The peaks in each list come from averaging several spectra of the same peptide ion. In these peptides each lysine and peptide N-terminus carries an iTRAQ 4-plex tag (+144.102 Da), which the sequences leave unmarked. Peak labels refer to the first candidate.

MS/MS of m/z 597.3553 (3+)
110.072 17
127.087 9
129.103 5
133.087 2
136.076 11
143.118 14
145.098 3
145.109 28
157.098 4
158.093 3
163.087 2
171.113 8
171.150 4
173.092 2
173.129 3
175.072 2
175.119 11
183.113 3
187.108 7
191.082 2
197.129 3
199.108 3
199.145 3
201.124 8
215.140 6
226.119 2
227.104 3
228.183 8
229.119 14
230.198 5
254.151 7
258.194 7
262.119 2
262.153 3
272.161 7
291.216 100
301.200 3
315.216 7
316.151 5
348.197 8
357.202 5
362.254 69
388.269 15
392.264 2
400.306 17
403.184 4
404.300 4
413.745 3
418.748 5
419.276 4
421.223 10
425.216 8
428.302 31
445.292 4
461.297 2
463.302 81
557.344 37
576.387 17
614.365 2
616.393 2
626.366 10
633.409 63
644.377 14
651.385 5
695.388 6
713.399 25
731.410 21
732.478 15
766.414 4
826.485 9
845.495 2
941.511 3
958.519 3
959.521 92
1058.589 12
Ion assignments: 291.216 is y1 +K; 362.254 is y2 +A; 463.302 is y3 +T; 576.387 is y4 +I; 633.409 is y5 +G; 732.478 is y6 +V; 258.194 is b1 +I; 315.216 is b2 +G; 428.302 is b3 +I; 557.344 is b4 +E; 644.377 is b5 +S; 731.410 is b6 +S; 959.521 is b8 +LD; 1058.589 is b9 +V; 445.292 is y3-H2O; 626.366 is b5-H2O; 713.399 is b6-H2O; 826.485 is b7-H2O; 941.511 is b8-H2O; 230.198 is a1; 400.306 is a3; 129.103 is int(VG-CO); 143.118 is int(GI-CO); 145.098 is int(TA-CO); 157.098 is int(VG); 171.113 is int(GI); 171.150 is int(VV-CO); 173.092 is int(TA); 173.129 is int(SL-CO); 175.072 is int(SS); 183.113 is int(SL-H2O); 197.129 is int(IT-H2O); 199.145 is int(VV); 201.124 is int(SL); 215.140 is int(IT); 229.119 is int(LD); 254.151 is int(GIT-H2O); 272.161 is int(GIT); 316.151 is int(SLD); 403.184 is int(SSLD); 145.109 is tag ion
Sequences that fit: {"IGIESSLDVVGITAK": "very strong, 99%"}
Calculated monoisotopic mass: 1789.0441 Da; Backbone bonds with an ion: 13 of 14; Residues whose order the peaks leave open: L7-D8

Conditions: Organism of origin: Plasmodium falciparum. The fragments were produced by HCD.